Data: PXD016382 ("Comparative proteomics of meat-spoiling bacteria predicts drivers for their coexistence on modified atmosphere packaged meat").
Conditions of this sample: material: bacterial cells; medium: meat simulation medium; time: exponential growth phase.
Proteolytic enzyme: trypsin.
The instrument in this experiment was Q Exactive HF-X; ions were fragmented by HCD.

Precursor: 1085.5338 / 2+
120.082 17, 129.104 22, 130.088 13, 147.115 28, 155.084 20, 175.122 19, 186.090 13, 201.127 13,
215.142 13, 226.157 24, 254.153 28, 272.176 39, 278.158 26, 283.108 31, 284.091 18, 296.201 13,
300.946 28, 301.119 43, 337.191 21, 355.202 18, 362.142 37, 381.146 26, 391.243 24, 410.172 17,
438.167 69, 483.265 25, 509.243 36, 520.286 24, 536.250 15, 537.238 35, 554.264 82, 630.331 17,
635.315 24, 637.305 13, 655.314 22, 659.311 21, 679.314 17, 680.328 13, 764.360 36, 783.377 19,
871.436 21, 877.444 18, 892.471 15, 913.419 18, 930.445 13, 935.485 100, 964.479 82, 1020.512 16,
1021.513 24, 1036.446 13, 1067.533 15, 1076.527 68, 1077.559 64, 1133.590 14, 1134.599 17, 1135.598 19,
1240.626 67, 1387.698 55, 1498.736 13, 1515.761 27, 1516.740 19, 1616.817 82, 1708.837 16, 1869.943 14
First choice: QGDPGVTQFYLSLEDELMK (99%)
Mods: none | Explained intensity: 75% | Backbone bonds with an ion: 16 of 18 | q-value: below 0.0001 | Order taken from the database: P4-V6
Fragment annotation:
120.082 17 = F immonium, 129.104 22 = y1-H2O, 130.088 13 = y1-NH3, 147.115 28 = y1, 155.084 20 = PG internal, 175.122 19 = ?, 186.090 13 = b2, 201.127 13 = VT internal,
215.142 13 = ?, 226.157 24 = ?, 254.153 28 = PGV internal, 272.176 39 = ?, 278.158 26 = y2, 283.108 31 = b3-H2O, 284.091 18 = b3-NH3, 296.201 13 = ?,
300.946 28 = ?, 301.119 43 = b3, 337.191 21 = ?, 355.202 18 = PGVT internal, 362.142 37 = ?, 381.146 26 = b4-NH3, 391.243 24 = y3, 410.172 17 = ?,
438.167 69 = b5-NH3, 483.265 25 = PGVTQ internal, 509.243 36 = ?, 520.286 24 = y4, 536.250 15 = b6-H2O, 537.238 35 = b6-NH3, 554.264 82 = b6, 630.331 17 = PGVTQF internal,
635.315 24 = y5, 637.305 13 = b7-H2O, 655.314 22 = b7, 659.311 21 = ?, 679.314 17 = ?, 680.328 13 = ?, 764.360 36 = y6, 783.377 19 = b8,
871.436 21 = ?, 877.444 18 = y7, 892.471 15 = ?, 913.419 18 = b9-NH3, 930.445 13 = b9, 935.485 100 = y16++, 964.479 82 = y8, 1020.512 16 = ?,
1021.513 24 = y18++, 1036.446 13 = ?, 1067.533 15 = ?, 1076.527 68 = precursor-H2O++, 1077.559 64 = y9, 1133.590 14 = ?, 1134.599 17 = ?, 1135.598 19 = ?,
1240.626 67 = y10, 1387.698 55 = y11, 1498.736 13 = y12-NH3, 1515.761 27 = y12, 1516.740 19 = ?, 1616.817 82 = y13, 1708.837 16 = ?, 1869.943 14 = y16